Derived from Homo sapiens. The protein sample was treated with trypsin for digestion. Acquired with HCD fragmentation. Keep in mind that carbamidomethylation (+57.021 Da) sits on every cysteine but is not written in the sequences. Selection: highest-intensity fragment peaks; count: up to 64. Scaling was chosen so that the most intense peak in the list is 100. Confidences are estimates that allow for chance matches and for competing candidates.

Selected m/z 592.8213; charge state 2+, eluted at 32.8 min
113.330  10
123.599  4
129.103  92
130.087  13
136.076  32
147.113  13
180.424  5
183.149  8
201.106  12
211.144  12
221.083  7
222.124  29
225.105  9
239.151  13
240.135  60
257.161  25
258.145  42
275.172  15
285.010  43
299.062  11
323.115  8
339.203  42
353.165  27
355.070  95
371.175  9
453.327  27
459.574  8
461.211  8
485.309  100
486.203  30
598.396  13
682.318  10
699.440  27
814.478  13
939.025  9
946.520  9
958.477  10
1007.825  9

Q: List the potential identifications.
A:
- [-17.0265]-QKMDTLPIQK	0.99

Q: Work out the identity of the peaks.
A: y1-18 (129.103), y1-17 (130.087), y1 (147.113), int(LP-28) (183.149), int(LP) (211.144), b2-18 (222.124), b2 (240.135), y2-18 (257.161), y2-17 (258.145), y2 (275.172), int(PIQ) (339.203), b3-18 (353.165), b3 (371.175), int(MDTL) (461.211), y4 (485.309), b4 (486.203), y5 (598.396), b6-18 (682.318), y6 (699.440)

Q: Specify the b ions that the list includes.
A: b2, b3 and b4.

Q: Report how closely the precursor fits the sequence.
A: theoretical_mz=592.8208; error=+0.8 ppm.